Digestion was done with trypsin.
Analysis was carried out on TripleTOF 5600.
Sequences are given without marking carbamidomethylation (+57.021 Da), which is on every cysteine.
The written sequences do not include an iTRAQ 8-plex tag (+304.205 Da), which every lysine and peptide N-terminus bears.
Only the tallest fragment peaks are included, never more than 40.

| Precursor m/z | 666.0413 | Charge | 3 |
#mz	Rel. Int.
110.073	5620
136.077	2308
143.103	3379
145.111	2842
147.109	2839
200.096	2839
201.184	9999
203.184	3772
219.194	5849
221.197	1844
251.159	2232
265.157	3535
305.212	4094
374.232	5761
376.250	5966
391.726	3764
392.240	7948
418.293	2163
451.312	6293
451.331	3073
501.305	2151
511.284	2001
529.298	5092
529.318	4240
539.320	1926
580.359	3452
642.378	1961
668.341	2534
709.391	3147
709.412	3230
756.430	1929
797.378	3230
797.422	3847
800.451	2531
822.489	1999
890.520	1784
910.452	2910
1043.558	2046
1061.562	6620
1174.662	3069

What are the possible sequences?
SHLGTFNLLEEK (firm)

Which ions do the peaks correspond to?
451.312 is y1+; 580.359 is y2+; 709.412 is y3+; 822.489 is y4+; 392.240 is b1+; 529.298 is b2+; 265.157 is b2++; 642.378 is b3+; 800.451 is b5+; 1061.562 is b7+; 1174.662 is b8+; 511.284 is b2-H2O+; 391.726 is b5-H2O++; 1043.558 is b7-H2O+; 501.305 is a2+; 110.073 is imm H; 305.212 is tag ion

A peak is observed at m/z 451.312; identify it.
m/z 451.312 is y1+: the last residue (K), charge 1+.